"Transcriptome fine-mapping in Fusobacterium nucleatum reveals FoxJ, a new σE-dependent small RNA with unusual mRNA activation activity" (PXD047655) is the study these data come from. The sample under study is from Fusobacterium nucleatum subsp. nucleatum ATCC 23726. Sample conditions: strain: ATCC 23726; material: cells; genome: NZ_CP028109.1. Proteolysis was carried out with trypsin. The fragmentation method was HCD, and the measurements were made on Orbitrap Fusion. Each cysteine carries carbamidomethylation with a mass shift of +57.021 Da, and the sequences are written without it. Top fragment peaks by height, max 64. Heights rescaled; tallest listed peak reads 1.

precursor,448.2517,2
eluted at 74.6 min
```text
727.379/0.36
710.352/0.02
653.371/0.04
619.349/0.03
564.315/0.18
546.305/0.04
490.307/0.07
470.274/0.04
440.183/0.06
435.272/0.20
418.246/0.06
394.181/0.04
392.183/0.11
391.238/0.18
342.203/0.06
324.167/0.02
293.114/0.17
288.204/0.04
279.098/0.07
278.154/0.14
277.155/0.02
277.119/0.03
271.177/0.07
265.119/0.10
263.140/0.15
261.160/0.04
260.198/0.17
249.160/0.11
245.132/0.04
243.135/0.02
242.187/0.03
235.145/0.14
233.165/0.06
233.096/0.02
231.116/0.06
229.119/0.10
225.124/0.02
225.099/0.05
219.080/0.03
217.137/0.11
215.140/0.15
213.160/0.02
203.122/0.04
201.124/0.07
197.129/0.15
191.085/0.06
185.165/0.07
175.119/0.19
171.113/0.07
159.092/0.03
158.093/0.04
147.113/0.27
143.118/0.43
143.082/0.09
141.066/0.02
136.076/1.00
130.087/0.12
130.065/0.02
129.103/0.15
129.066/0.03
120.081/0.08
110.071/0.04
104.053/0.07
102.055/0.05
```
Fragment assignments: 102.055 (a1), 104.053 (immonium M), 129.103 (y1-H2O), 130.087 (y1-NH3), 136.076 (immonium Y), 147.113 (y1), 215.140 (a2), 225.124 (b2-H2O), 242.187 (y2-H2O), 243.135 (b2), 260.198 (y2), 391.238 (y3), 394.181 (int(YVM)), 490.307 (y4), 653.371 (y5)
ID: ELYVMLK, probable, 85%; alternatively LYDIIMK, unlikely, 10%
The fragments do not clearly separate these candidates.
Molecular formula: C42H70N8O11S; Monoisotopic mass: 894.4885 Da; Precursor error: +0.4 ppm; Cleavages seen: 5 of 6; Precursor neutral mass: 894.489 Da